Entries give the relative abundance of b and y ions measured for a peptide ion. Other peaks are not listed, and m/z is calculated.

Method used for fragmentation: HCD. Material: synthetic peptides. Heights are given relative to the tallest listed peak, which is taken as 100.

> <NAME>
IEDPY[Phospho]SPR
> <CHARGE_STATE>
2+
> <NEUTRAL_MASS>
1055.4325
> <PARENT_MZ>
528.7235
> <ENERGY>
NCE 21
mz         Relative   assignment
814.313    100        y6
699.286    71         y5
243.134    61         b2
407.660    42         y6++
358.161    41         b3
350.147    35         y5++
472.181    10         y7++
943.356    10         y7
602.233    3          y4

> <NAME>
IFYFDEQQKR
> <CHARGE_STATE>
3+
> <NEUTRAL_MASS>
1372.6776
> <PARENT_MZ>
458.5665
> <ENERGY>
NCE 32
mz         Relative   assignment
803.401    100        y6
475.738    89         y7++
557.270    73         y8++
950.469    66         y7
688.374    42         y5
402.204    27         y6++
630.804    27         y9++
175.119    23         y1
261.160    22         b2
559.331    22         y4
431.272    14         y3
303.214    11         y2
344.690    11         y5++
1113.532   7          y8
280.169    3          y4++

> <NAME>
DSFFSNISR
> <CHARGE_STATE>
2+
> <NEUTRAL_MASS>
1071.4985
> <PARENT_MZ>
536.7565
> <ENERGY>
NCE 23
mz         Relative   assignment
576.310    100        y5
723.378    100        y6
435.727    48         y7++
350.135    29         b3
870.447    19         y7
489.278    18         y4
203.066    17         b2
262.151    16         y2
497.203    9          b4
375.235    7          y3
362.193    6          y6++
175.119    4          y1
584.235    3          b5
479.243    2          y8++
811.362    2          b7

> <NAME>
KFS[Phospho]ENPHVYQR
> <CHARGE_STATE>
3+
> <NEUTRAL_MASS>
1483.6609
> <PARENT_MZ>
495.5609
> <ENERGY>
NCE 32
mz         Relative   assignment
565.309    100        y4
466.241    71         y3
400.214    51         y6++
457.236    48         y7++
799.421    46         y6
702.368    29         y5
351.688    24         y5++
175.119    15         y1
276.171    9          b2
460.687    9          b7++
303.178    8          y2
913.464    8          y7
521.757    5          y8++
783.307    4          b6
443.169    3          b3
605.256    3          y9++
510.221    2          b8++
920.366    2          b7

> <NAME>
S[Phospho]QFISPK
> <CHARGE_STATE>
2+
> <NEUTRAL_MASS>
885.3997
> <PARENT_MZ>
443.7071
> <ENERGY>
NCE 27
mz         Relative   assignment
591.350    100        y5
444.282    67         y4
331.198    56         y3
244.166    43         y2
147.113    10         y1
443.133    9          b3
719.409    8          y6
296.064    7          b2
296.179    2          y5++
360.208    1          y6++

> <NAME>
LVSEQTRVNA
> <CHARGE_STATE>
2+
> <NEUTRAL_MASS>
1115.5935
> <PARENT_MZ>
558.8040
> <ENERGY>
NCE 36
mz         Relative   assignment
904.448    100        y8
688.374    17         y6
213.160    16         b2
817.416    11         y7
560.315    9          y5
1003.517   6          y9
459.267    3          y4
814.442    3          b7
204.098    2          y2

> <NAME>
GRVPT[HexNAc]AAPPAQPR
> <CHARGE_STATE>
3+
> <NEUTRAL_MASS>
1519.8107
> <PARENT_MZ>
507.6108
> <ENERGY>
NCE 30
mz         Relative   assignment
665.373    100        y6
333.190    89         y6++
568.320    61         y5
313.198    19         b3
736.410    17         y7
284.664    16         y5++
214.130    14         b2
272.172    14         y2
471.267    12         y4
856.452    10         b7
807.447    5          y8
175.119    4          y1

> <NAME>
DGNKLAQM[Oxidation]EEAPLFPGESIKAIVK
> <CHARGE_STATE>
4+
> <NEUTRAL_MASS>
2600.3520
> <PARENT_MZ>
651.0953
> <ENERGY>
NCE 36
mz         Relative   assignment
521.319    100        y10++
594.853    55         y11++
1041.630   54         y10
699.921    39         y13++
466.950    36         y13+++
147.113    29         y1
599.315    24         b6
437.708    22         b8++
727.373    20         b7
528.278    19         b5
246.181    16         y2
364.190    12         b7++
415.194    12         b4
502.229    11         b9++
735.440    11         y14++
173.056    9          b2
944.578    9          y9
287.099    8          b3
430.302    8          y4
558.397    8          y5
758.513    6          y7
472.792    5          y9++
566.751    5          b10++
874.409    5          b8
359.265    4          y3
379.760    4          y7++
1003.451   4          b9
300.161    3          b6++
1188.699   3          y11
444.282    2          y8++
490.629    2          y14+++
671.481    2          y6
887.556    2          y8
602.269    1          b11++
799.961    1          y15++
864.483    1          y16++
1203.531   1          b11

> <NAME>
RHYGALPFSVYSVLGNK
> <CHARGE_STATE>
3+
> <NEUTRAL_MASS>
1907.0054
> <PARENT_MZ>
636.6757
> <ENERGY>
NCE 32
mz         Relative   assignment
698.373    100        b6
780.425    37         y7
585.289    35         b5
617.362    24         y6
966.525    24         y9
318.177    18         y3
431.261    17         y4
293.148    13         b5++
349.690    11         b6++
398.217    11         b7++
147.113    10         y1
515.267    9          b9++
605.827    9          y11++
879.493    9          y8
1113.594   9          y10
1210.647   9          y11
530.330    8          y5
557.301    8          y10++
261.156    7          y2
942.494    7          b8
257.630    6          b4++
1029.526   6          b9
471.751    5          b8++
1128.595   5          b10
514.252    4          b4
294.167    3          b2
229.119    2          b3++
390.716    2          y7++
564.801    2          b10++
881.457    2          b16++
216.134    1          y4++
646.333    1          b11++
795.426    1          b7